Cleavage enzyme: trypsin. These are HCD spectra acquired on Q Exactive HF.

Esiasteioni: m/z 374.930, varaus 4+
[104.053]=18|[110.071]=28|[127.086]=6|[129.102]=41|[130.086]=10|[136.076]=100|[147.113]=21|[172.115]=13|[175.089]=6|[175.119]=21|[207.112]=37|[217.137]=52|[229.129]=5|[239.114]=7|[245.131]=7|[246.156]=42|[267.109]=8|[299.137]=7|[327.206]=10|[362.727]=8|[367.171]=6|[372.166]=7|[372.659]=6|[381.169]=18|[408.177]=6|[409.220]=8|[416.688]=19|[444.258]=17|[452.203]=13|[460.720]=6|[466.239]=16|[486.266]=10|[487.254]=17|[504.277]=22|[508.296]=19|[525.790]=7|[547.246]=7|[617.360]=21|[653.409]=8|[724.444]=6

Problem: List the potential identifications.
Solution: {"HEQGATHAAQGYAR": "99%"}

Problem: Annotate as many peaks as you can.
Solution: immonium H at 110.071 | immonium Y at 136.076 | y1 at 175.119 | y2-NH3 at 229.129 | a2 at 239.114 | y2 at 246.156 | b2 at 267.109 | a3 at 367.171 | b7-H2O^2+ at 372.166 | b7-NH3^2+ at 372.659 | b7^2+ at 381.169 | b8-NH3^2+ at 408.177 | y3 at 409.220 | b8^2+ at 416.688 | b9^2+ at 452.203 | y4 at 466.239

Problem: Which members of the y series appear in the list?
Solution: y1, y2, y3 and y4.